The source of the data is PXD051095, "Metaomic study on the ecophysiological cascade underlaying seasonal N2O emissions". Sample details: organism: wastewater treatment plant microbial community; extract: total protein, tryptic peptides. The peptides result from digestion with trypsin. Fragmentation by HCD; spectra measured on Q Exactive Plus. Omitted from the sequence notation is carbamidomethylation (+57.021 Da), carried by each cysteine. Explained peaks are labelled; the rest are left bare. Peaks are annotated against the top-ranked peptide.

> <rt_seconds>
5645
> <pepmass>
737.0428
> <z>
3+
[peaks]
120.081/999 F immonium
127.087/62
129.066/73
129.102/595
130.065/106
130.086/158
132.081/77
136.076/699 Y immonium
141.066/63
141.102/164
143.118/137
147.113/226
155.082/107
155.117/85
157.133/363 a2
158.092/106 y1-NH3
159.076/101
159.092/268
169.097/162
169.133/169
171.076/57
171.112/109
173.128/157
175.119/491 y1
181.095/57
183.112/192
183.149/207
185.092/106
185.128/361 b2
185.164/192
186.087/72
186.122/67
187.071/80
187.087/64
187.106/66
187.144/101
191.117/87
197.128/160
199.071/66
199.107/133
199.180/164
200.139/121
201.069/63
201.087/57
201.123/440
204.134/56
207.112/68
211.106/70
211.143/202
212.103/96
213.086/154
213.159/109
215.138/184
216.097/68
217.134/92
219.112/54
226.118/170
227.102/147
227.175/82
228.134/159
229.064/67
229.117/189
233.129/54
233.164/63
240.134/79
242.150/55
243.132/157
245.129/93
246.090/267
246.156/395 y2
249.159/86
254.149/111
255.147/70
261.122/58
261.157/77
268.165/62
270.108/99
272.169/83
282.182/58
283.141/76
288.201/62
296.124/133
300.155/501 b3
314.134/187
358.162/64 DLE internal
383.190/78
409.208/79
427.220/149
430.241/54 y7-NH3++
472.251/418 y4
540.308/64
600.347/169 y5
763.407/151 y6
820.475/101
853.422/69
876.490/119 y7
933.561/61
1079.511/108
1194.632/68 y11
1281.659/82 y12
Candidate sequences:
1. IADLESAIDSGGGFLYKPEAR, 99%
PTMs: none
Molecular formula: C98H153N25O33
Matched intensity: 34%
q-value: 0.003
Protein: Cytochrome bc1 complex Rieske iron-sulfur subunit (BN381_450009, R4Z1U6)
Location: 142-162
Neutral mass: 2208.107 Da
Order taken from the database: I1-A2, L4-D9, G11-F14, P18-E19